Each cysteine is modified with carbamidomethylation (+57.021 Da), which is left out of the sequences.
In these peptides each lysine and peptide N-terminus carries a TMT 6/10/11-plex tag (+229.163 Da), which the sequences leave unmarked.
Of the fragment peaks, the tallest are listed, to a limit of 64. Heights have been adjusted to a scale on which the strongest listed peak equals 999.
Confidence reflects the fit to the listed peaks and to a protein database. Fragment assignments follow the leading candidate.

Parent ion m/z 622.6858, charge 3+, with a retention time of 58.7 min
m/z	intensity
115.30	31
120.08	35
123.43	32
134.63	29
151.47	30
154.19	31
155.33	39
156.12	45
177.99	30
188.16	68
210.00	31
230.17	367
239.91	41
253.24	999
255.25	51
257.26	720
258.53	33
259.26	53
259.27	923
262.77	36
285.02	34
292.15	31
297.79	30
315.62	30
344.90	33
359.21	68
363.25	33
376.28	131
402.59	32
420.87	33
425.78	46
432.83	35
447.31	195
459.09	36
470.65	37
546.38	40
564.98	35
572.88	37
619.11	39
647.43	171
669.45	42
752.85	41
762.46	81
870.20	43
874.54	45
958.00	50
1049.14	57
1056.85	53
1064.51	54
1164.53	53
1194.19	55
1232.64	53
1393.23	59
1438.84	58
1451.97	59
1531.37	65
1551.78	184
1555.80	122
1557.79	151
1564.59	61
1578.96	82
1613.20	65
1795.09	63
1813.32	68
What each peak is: 376.28 -> y1, 447.31 -> y2, 546.38 -> y3, 647.43 -> y4, 762.46 -> y5, 359.21 -> b1, 874.54 -> b4, 230.17 -> whole tag
Rank 1: ETKGDDDTVAK
Estimated confidence: 90%
Runners-up: none in contention
Chemical formula: C71[13C]12H139N16[15N]3O28 | Monoisotopic mass: 1865.0351 Da | Mass error: +0.3 ppm | Precursor neutral mass: 1865.036 Da | Residues whose order the peaks leave open: T2-G4

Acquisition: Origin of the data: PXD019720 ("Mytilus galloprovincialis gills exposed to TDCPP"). The sample was prepared from Mytilus galloprovincialis. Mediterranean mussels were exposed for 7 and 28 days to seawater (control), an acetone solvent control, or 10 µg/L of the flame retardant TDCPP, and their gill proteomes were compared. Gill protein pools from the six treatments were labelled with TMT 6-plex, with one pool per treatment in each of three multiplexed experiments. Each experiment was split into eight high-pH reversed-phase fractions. Sample details: run type: fraction series; material: gills; mixed conditions: control, solvent control (acetone) and TDCPP 10 µg/L at 7 and 28 days; extract: high pH reversed-phase peptide fraction; fraction: fraction 3. Digestion protease: trypsin. MS/MS acquired on LTQ Orbitrap Elite.